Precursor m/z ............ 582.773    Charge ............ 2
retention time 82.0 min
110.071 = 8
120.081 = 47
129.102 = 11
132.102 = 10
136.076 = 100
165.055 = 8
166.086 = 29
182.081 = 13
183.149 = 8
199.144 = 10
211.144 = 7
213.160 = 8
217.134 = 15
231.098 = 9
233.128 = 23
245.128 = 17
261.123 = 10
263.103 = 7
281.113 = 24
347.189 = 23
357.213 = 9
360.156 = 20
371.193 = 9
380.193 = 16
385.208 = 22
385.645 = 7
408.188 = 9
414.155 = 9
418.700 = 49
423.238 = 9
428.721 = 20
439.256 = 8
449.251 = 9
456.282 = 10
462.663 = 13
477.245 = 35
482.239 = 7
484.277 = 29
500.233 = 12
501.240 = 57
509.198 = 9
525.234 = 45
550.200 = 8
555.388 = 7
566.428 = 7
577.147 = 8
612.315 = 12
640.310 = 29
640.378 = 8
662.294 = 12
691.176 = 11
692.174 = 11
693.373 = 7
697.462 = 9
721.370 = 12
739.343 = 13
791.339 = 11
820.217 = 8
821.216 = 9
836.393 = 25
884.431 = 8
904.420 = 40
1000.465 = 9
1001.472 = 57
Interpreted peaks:
| m/z | ion |
|---|---|
| 110.071 | imm(H) |
| 120.081 | imm(F) |
| 136.076 | imm(Y) |
| 166.086 | y1 |
| 183.149 | int(PL-28) |
| 211.144 | int(PL) |
| 217.134 | int(PF-28) |
| 233.128 | a2 |
| 245.128 | int(PF) |
| 261.123 | b2 |
| 263.103 | y2-18 |
| 281.113 | y2 |
| 360.156 | int(PFD) |
| 380.193 | int(LEH) |
| 477.245 | int(PLEH) |
| 500.233 | b8^2 |
| 501.240 | y8^2 |
| 525.234 | y4 |
| 612.315 | a5 |
| 640.310 | b5 |
| 662.294 | y5 |
| 721.370 | int(PLEHPF) |
| 791.339 | y6 |
| 884.431 | b7 |
| 904.420 | y7 |
| 1001.472 | y8 |
Suggested sequence: YPLEHPFDF
Posterior probability: 99%
Calculated mass: 1163.5288 Da; Share of listed intensity explained: 59%; Cleavages seen: 7 of 8; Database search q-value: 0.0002; Protein: Sphingosine-1-phosphate lyase 1 (SGPL1, O95470); Position in protein: 331-339; Neutral mass: 1163.531 Da

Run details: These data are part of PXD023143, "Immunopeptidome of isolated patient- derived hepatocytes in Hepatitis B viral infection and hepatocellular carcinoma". The origin of the sample is Homo sapiens. Experimental condition: extract: HLA-I bound peptides (immunoprecipitation). Protease: none. Recorded with HCD fragmentation (instrument: Orbitrap Fusion Lumos).